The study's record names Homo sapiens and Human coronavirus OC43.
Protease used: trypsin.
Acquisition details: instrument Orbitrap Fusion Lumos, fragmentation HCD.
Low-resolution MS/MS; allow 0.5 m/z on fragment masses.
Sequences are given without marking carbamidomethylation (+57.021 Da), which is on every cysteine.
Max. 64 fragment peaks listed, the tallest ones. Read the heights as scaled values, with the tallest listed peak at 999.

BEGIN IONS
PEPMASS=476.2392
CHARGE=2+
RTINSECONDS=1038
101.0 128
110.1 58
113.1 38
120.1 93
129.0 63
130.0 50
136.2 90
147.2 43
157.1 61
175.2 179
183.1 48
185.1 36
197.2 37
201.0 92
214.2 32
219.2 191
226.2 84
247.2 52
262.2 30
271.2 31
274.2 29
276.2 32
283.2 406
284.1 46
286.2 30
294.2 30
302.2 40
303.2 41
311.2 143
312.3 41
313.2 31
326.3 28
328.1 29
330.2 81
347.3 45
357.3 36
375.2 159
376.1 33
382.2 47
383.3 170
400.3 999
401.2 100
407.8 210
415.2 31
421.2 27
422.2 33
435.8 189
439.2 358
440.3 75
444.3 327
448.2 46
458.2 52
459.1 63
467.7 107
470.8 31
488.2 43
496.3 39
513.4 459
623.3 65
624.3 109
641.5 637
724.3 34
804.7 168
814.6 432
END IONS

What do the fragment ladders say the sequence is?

The precursor ion at m/z 476.2392 carries charge 2+, so its neutral mass is 950.464 Da.

y ladder as read from the C-terminus, with water plus a proton (19.018) as the base:
y1 175.2: +156.2 = R
y2 303.2: +128.0 = K/Q
y3 400.3: +97.1 = P
y4 513.4: +113.1 = L/I
y5 641.5: +128.1 = K/Q
Mass difference, last y ion to MH+: 310.0 = perhaps F + Y, or M(+15.99) + Y (order unknown)

b ions read from the N-terminal end; the starting point is a proton (1.007):
b2 311.2: +310.2 = perhaps F + Y, or M(+15.99) + Y (order unknown)
b3 439.2: +128.0 = K/Q

Sequence with mass gaps: <310.2>(K/Q)LP(K/Q)R. L is written for L/I.

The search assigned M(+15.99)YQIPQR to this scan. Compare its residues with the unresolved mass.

310.2 = M(+15.99)Y (calculated 310.099)
Whole peptide: calculated 950.464 Da, measured 950.464.

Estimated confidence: 0.99
Assignments: 120.1 (a1+), 136.2 (imm(Y)), 175.2 (y1+), 283.2 (a2+), 286.2 (y2-NH3+), 303.2 (y2+), 311.2 (b2+), 383.3 (y3-NH3+), 400.3 (y3+), 401.2 (y3+ M+1), 421.2 (b3-H2O+), 422.2 (b3-NH3+), 439.2 (b3+), 440.3 (b3+ M+1), 513.4 (y4+), 624.3 (y5-NH3+), 641.5 (y5+)